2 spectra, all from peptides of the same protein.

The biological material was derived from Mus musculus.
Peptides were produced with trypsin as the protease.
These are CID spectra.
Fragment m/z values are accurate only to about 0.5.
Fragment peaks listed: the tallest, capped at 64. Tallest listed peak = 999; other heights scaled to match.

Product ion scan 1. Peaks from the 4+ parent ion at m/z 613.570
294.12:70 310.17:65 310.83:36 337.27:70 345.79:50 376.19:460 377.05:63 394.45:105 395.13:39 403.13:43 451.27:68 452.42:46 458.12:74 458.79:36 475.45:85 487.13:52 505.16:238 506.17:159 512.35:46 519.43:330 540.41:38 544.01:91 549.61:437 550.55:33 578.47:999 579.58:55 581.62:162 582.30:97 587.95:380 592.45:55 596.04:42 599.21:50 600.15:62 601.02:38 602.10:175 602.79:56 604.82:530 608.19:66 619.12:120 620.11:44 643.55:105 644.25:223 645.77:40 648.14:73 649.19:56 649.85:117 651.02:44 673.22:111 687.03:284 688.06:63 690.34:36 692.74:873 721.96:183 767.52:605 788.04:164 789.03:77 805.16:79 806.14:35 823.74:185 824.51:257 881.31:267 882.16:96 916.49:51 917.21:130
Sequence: [+229.1629]-K[+229.1629]PC[+57.0215]QNEASC[+57.0215]IDANEK[+229.1629]
Probability: 99%
What each peak is: 376.19 y1, 505.16 y2, 690.34 y4, 805.16 y5, 544.01 b5^2, 644.25 b7^2, 767.52 b9^2, 823.74 b10^2, 881.31 b11^2, 917.21 b12^2, 673.22 y4-NH3, 619.12 y3 or y9^2, 377.05 y1 iso1, 806.14 y5 iso1

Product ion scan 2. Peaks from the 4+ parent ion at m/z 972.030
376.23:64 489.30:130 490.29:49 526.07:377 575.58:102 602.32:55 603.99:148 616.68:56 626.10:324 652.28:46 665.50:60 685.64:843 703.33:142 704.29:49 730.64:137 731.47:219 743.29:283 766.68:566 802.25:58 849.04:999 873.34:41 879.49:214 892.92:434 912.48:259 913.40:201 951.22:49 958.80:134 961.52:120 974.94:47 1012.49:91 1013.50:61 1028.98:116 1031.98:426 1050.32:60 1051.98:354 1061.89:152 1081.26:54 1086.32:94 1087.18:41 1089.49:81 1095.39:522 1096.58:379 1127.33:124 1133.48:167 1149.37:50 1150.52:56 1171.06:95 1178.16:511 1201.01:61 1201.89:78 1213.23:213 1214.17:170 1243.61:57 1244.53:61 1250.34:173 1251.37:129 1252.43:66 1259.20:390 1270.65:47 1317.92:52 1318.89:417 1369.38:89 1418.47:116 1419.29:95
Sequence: [+229.1629]-SRPAMYDVTPIAYEDYSPDDK[+229.1629]PLVTLIK[+229.1629]
Probability: 99%
What each peak is: 376.23 y1, 489.30 y2, 602.32 y3, 703.33 y4, 1012.49 y7, 685.64 y8^2, 743.29 y9^2, 849.04 y11^2, 892.92 y12^2, 1031.98 y14^2, 1213.23 y17^2, 879.49 y19^3, 1418.47 y21^2, 526.07 b7^2, 575.58 b8^2, 626.10 b9^2, 766.68 b12^2, 912.48 b14^2, 1051.98 b16^2, 1201.01 b19^2, 958.80 b21^3, 1061.89 b24^3, 1095.39 b17^2 or b25^3, 490.29 y2 iso1, 704.29 y4 iso1, 1013.50 y7 iso1

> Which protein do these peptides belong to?
Delta and Notch-like epidermal growth factor-related receptor (Dner, Q8JZM4).

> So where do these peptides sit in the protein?
KPCQNEASCIDANEK (356-370), SRPAMYDVTPIAYEDYSPDDKPLVTLIK (706-733).

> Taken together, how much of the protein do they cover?
The coverage comes to 43 of 737 residues, or 6%.